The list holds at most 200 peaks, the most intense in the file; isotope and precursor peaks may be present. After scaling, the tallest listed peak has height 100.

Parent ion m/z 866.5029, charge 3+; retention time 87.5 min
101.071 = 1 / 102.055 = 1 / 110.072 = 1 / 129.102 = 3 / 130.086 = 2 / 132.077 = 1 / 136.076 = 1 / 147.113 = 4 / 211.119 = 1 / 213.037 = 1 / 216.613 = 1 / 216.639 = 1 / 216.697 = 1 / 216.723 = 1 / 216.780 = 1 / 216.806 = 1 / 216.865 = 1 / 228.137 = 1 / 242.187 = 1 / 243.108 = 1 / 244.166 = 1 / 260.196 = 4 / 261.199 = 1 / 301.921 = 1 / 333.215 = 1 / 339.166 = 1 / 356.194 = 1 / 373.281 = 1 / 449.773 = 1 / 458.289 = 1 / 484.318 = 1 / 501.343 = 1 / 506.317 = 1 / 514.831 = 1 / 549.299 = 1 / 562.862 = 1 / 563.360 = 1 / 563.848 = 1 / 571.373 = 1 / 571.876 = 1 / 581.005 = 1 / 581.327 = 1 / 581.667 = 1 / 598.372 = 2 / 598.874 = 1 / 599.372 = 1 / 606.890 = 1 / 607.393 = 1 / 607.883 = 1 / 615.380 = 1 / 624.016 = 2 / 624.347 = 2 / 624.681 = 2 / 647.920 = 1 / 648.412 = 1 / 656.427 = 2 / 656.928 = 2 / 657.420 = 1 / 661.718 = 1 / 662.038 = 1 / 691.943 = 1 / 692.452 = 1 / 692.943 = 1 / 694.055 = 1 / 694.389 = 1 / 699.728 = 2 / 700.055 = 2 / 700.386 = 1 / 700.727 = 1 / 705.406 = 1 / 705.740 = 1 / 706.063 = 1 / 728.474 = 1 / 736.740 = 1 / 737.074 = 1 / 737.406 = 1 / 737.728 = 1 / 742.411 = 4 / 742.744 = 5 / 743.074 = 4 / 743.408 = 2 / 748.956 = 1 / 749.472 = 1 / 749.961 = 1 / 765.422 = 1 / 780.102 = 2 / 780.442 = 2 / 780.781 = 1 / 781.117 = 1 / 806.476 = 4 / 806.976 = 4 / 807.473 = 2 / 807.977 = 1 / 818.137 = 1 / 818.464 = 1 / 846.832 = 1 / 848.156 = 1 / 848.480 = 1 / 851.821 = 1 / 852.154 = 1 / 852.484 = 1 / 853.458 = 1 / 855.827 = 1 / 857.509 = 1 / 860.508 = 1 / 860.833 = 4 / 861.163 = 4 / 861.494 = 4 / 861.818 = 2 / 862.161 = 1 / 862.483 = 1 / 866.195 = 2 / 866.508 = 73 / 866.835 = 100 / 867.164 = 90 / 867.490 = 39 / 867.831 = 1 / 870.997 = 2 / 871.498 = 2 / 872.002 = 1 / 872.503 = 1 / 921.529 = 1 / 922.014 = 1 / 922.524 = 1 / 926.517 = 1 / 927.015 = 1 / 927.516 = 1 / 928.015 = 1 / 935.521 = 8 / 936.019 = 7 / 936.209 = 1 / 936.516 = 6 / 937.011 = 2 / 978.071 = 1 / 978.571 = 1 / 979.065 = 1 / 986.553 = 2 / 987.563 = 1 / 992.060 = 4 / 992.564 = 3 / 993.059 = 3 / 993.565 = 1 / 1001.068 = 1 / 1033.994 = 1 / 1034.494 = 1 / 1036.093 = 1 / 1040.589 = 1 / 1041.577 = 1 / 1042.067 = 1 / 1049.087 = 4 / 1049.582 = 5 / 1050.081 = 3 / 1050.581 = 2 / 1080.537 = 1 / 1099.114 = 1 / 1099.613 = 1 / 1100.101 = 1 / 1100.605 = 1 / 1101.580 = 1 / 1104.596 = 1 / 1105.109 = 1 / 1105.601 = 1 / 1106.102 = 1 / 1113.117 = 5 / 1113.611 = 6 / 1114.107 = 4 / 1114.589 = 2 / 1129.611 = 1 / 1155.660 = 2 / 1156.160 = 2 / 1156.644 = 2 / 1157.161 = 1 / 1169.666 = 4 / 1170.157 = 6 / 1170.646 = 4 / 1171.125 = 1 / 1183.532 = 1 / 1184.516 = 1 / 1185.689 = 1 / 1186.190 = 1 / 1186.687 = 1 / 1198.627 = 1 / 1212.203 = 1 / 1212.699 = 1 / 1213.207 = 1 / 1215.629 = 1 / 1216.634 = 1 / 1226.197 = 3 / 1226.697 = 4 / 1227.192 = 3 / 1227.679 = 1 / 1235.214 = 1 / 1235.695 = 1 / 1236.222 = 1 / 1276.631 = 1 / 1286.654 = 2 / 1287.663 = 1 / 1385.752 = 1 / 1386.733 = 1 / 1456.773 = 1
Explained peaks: 101.071 is imm Q, 102.055 is imm E, 110.072 is imm H, 129.102 is y1-H2O+, 130.086 is y1-NH3+, 147.113 is y1+, 211.119 is b2-NH3+, 228.137 is int LN, 242.187 is y2-H2O+, 243.108 is int NQ, 260.196 is y2+, 261.199 is y2+ isotope, 333.215 is b6++, 356.194 is int LNQ, 373.281 is y3+, 449.773 is b8-NH3++, 458.289 is b8++, 484.318 is y4-NH3+, 501.343 is y4+, 506.317 is b9-NH3++, 514.831 is b9++, 562.862 is b10-NH3++, 563.360 is b10-NH3++ isotope, 571.373 is b10++, 571.876 is b10++ isotope, 598.372 is b11-NH3++, 598.874 is b11-NH3++ isotope, 599.372 is b11-NH3++ 2nd isotope, 606.890 is b11++, 607.393 is b11++ isotope, 615.380 is y5+, 647.920 is b12-NH3++, 656.427 is b12++, 656.928 is b12++ isotope, 691.943 is b13++, 728.474 is y6+, 748.956 is b14++, 806.476 is b15++, 806.976 is b15++ isotope, 807.473 is b15++ 2nd isotope, 807.977 is b15++ 3rd isotope, 857.509 is y7+, 860.508 is parent-H2O+++, 860.833 is parent-NH3+++, 861.163 is parent-NH3+++ isotope, 861.494 is parent-NH3+++ 2nd isotope, 862.483 is b16-NH3++, 866.508 is parent+++, 866.835 is parent+++ isotope, 867.164 is parent+++ 2nd isotope, 870.997 is b16++, 871.498 is b16++ isotope, 872.002 is b16++ 2nd isotope, 872.503 is b16++ 3rd isotope, 926.517 is b17-H2O++, 927.015 is b17-NH3++, 927.516 is b17-NH3++ isotope, 928.015 is b17-NH3++ 2nd isotope, 935.521 is b17++, 936.019 is b17++ isotope, 936.516 is b17++ 2nd isotope, 937.011 is b17++ 3rd isotope, 986.553 is y8+, 987.563 is y8+ isotope, 992.060 is b18++, 992.564 is b18++ isotope, 993.059 is b18++ 2nd isotope, 993.565 is b18++ 3rd isotope, 1036.093 is y18-H2O++, 1040.589 is b19-NH3++, 1049.087 is b19++, 1049.582 is b19++ isotope, 1050.081 is b19++ 2nd isotope, 1050.581 is b19++ 3rd isotope, 1101.580 is y9+, 1104.596 is b20-NH3++, 1113.117 is b20++, 1113.611 is b20++ isotope, 1114.107 is b20++ 2nd isotope, 1169.666 is b21++, 1185.689 is y21++, 1186.190 is y21++ isotope, 1186.687 is y21++ 2nd isotope, 1215.629 is y10+, 1216.634 is y10+ isotope, 1226.197 is b22++, 1226.697 is b22++ isotope, 1227.192 is b22++ 2nd isotope, 1286.654 is y11+, 1287.663 is y11+ isotope, 1385.752 is y12+, 1456.773 is y13+
First choice: ARIAPRHILLAVANDEELNQLLK [99%]
Modifications: none
Theoretical neutral mass: 2596.4813 Da
Precursor mass error: +2.1 ppm
Explained intensity: 75%
Bond coverage: 17 of 22
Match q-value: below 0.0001
Protein: Core histone macro-H2A.2 (Macroh2a2, Q8CCK0)
Location: 74-96
Protein's organism: Mus musculus
Measured neutral mass: 2596.487 Da

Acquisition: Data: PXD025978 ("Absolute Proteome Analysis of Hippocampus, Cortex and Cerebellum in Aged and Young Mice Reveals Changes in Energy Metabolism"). The sample analysed here came from Mus musculus. Sample details: strain: C57BL/10J; extract: SDS lysate, MED FASP LysC and trypsin digest. Peptides were produced with trypsin as the protease. Note that the data were acquired on Q Exactive HF with HCD fragmentation.